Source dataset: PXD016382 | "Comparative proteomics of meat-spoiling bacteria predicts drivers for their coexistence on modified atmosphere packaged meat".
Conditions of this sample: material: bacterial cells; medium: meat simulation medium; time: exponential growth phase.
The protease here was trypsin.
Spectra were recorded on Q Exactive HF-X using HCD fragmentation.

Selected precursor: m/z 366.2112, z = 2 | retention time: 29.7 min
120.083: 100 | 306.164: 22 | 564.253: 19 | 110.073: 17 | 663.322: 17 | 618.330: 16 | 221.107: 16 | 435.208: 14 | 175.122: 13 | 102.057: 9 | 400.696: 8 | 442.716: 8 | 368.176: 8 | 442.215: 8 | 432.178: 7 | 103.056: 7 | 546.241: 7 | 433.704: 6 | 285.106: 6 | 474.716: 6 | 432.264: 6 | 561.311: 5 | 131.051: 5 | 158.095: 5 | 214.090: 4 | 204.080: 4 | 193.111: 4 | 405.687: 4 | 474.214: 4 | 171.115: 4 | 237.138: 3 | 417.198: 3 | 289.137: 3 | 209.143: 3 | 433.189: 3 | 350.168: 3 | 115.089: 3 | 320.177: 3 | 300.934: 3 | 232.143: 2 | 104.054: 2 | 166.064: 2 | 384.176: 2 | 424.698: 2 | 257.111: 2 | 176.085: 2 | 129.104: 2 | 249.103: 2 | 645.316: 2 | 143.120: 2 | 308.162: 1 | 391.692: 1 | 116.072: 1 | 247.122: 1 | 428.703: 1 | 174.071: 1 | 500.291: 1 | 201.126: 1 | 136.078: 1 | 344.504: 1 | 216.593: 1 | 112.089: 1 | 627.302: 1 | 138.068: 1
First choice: LGESIGR 90%
Precursor error: +14.3 ppm
Intensity explained: 15%
Cleavages seen: 5 of 6
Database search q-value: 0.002
Protein: tRNA threonylcarbamoyladenosine biosynthesis protein TsaE (tsaE, A0A1D2K4Q0)
Position in protein: 15-21
Protein's organism: Brochothrix thermosphacta
Marked peaks: 102.06 imm(E), 112.09 imm(R-NH3), 143.12 a2, 158.10 y1-NH3, 171.12 b2, 175.12 y1, 232.14 y2, 432.26 y4, 561.31 y5, 618.33 y6
Likely interfering peptide: FM(ox)HVEEMR/3 at m/z 365.50, with 306.16 y2, 432.18 b3, 435.21 y3, 564.25 y4, 663.32 y5